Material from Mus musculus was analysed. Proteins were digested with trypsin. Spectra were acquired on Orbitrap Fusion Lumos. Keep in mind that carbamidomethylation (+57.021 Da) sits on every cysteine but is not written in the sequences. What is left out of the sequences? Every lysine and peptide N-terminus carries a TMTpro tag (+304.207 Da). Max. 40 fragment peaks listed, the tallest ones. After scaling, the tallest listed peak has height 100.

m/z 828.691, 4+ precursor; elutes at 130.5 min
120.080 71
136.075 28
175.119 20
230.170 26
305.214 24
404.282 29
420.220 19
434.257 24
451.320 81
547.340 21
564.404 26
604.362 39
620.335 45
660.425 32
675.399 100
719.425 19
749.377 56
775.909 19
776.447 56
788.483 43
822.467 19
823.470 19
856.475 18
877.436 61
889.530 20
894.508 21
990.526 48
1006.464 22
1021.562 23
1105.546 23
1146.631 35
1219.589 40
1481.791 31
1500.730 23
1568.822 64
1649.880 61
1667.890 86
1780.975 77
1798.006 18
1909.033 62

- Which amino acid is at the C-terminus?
  Arginine (R).

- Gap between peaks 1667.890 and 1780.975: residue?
  gap=113.085; residue=leucine or isoleucine (L/I); residue mass=113.084

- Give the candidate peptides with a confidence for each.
  VSLDGLQEPTHSVLQALNDLQESLTGSR (firm, 99%)

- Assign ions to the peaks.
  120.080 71 ?
136.075 28 ?
175.119 20 y1
230.170 26 ?
305.214 24 tag ion
404.282 29 b1
420.220 19 y4
434.257 24 ?
451.320 81 ?
547.340 21 ?
564.404 26 ?
604.362 39 ?
620.335 45 y6
660.425 32 ?
675.399 100 ?
719.425 19 b4
749.377 56 y7
775.909 19 b12-H2O 2+
776.447 56 b5
788.483 43 ?
822.467 19 ?
823.470 19 ?
856.475 18 ?
877.436 61 y8
889.530 20 b6
894.508 21 ?
990.526 48 y9
1006.464 22 ?
1021.562 23 ?
1105.546 23 y10
1146.631 35 b8
1219.589 40 y11
1481.791 31 b11
1500.730 23 ?
1568.822 64 b12
1649.880 61 b13-H2O
1667.890 86 b13
1780.975 77 b14
1798.006 18 ?
1909.033 62 b15

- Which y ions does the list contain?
  y1, y4, y6, y7, y8, y9, y10 and y11.

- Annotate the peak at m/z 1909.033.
  The annotation at m/z 1909.033 is b15, which stands for the first 15 residues (VSLDGLQEPTHSVLQ), charge 1+.

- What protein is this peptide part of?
  Armadillo repeat-containing protein 6 (Armc6, Q8BNU0), residues 54 to 81.

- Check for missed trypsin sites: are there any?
  None were missed.